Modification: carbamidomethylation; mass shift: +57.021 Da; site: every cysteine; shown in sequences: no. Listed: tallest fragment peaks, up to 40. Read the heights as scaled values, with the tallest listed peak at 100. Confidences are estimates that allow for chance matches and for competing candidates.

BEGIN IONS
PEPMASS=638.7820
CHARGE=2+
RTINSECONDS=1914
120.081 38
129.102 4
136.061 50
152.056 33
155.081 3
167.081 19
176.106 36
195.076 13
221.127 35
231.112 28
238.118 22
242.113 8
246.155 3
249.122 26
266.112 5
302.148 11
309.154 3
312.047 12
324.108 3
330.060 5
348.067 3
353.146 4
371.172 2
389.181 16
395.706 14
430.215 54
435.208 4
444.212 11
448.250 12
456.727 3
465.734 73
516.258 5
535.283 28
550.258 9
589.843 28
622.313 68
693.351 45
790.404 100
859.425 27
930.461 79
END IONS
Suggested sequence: FTAS[Phospho]PASSTTAR
Est. probability: 99%
Lower-ranked matches: none
Modified residues: phosphorylation on S4; Theoretical neutral mass: 1275.5496 Da; Cleavages seen: 7 of 11; Source protein: PDZ and LIM domain protein 1 (PDLIM1, O00151); Residues: 127-138; Neutral mass: 1275.549 Da; Specificity: one end was not made by the enzyme; Residues whose order the peaks leave open: F1-T2, A3-S4, A11-R12
Ion assignments: 120.081 F immonium; 221.127 a2; 231.112 b2-H2O; 246.155 y2; 249.122 b2; 302.148 b3-H2O; 389.181 b4-H3PO4; 395.706 y8²⁺; 430.215 y9-H3PO4²⁺; 448.250 y4; 465.734 y10-H3PO4²⁺; 516.258 y11-H3PO4²⁺; 535.283 y5; 622.313 y6; 693.351 y7; 790.404 y8; 859.425 y9-H3PO4; 930.461 y10-H3PO4

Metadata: Sample: Homo sapiens. Sample conditions: material: cancer cell line. Proteins were digested with trypsin. Acquisition instrument: Q Exactive Plus.